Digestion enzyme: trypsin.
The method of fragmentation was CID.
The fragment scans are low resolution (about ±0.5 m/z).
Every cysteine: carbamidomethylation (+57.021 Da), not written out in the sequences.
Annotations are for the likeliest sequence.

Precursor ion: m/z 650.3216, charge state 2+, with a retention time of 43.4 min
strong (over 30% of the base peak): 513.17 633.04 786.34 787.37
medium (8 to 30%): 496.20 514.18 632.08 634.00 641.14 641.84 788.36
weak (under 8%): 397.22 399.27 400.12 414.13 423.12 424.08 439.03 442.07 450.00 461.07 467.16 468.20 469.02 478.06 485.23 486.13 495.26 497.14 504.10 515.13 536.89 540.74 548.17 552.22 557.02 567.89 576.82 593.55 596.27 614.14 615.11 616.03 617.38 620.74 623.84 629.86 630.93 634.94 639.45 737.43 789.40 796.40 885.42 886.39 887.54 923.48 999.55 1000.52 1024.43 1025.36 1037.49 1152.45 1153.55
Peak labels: 423.12 = y3 +YIK, 639.45 = y5 +SE, 786.34 = y6 +F, 923.48 = y7 +H, 1024.43 = y8 +T, 513.17 = y8²⁺, 1153.55 = b9, 496.20 = b4-H2O, 641.14 = p-H2O²⁺, 787.37 = y6+i, 1025.36 = y8+i
Interpretation: FQTHFSEYIK
Assignment confidence: firm, 99%
Runners-up: none found
Modifications: none
Chemical formula: C62H86N14O17
Calculated monoisotopic mass: 1298.6295 Da
Share of listed intensity explained: 52%
Backbone bonds with an ion: 6 of 9
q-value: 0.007